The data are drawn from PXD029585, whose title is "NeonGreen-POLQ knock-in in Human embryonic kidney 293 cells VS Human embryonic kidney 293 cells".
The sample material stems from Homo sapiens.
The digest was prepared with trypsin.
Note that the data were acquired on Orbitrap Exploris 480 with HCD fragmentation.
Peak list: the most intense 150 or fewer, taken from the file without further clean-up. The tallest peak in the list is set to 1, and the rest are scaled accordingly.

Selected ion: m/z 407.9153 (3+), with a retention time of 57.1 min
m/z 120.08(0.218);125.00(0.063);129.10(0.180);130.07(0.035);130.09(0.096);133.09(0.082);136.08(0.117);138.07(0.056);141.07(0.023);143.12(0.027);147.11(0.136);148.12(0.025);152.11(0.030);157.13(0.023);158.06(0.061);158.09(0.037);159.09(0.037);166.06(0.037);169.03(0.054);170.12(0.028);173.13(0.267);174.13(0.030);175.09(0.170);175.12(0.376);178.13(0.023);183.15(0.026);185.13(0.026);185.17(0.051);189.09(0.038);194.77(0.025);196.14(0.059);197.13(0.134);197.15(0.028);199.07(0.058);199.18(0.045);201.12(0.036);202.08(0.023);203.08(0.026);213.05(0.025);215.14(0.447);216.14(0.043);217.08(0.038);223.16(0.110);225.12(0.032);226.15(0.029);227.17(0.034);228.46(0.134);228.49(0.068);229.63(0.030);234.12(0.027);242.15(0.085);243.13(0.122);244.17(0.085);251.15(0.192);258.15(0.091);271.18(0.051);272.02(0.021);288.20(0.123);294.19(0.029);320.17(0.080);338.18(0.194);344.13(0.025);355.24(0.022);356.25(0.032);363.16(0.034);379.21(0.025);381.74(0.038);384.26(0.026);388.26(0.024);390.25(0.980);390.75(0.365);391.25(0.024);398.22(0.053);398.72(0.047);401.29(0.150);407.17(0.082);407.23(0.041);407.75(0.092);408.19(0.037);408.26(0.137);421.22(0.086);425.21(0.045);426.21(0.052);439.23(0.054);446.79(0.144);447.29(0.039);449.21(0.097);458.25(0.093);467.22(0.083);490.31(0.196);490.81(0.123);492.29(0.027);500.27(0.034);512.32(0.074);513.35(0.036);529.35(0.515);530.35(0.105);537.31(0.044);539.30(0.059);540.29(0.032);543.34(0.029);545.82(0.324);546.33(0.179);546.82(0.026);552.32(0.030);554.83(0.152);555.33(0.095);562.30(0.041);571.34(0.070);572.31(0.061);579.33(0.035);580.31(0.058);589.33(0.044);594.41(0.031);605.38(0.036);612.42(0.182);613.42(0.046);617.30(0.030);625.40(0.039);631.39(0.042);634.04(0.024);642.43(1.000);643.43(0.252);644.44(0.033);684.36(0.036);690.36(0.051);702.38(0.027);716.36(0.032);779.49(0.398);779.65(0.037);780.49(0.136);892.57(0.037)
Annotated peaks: 175.12: y1, 288.20: y2, 401.29: y3, 529.35: y4, 642.43: y5, 779.49: y6, 390.25: y6(2+), 892.57: y7, 446.79: y7(2+), 490.31: y8(2+), 554.83: y9(2+), 243.13: b2, 580.31: b5, 158.09: y1-17, 271.18: y2-17, 384.26: y3-17, 512.32: y4-17, 625.40: y5-17, 381.74: y6-17(2+), 545.82: y9-18(2+), 225.12: b2-18, 562.30: b5-18, 215.14: a2, 173.13: internal-SL-28, 189.09: internal-ES-28, 199.07: internal-ES-18, 199.18: internal-LI-28, 201.12: internal-SL, 217.08: internal-ES, 223.16: internal-LH-28, 227.17: internal-LI, 242.15: internal-LQ, 251.15: internal-LH, 320.17: internal-SLH-18, 338.18: internal-SLH, 355.24: internal-LQL, 379.21: internal-HLQ, 467.22: internal-ESLH, 492.29: internal-LHLQ, 174.13: internal-SL-28 isotope, 216.14: a2 isotope, 390.75: y6(2+) isotope, 391.25: y6(2+) 2nd isotope, 447.29: y7(2+) isotope, 490.81: y8(2+) isotope, 530.35: y4 isotope, 546.33: y9-18(2+) isotope, 546.82: y9-18(2+) 2nd isotope, 555.33: y9(2+) isotope, 643.43: y5 isotope, 644.44: y5 2nd isotope, 780.49: y6 isotope
Peptide call: LESLHLQLIR (very strong)
Modifications: none | Precursor mass error: -0.0 ppm | From protein: BEN domain-containing protein 3 (BEND3, Q5T5X7) | Organism: Homo sapiens | Measured neutral mass: 1220.724 Da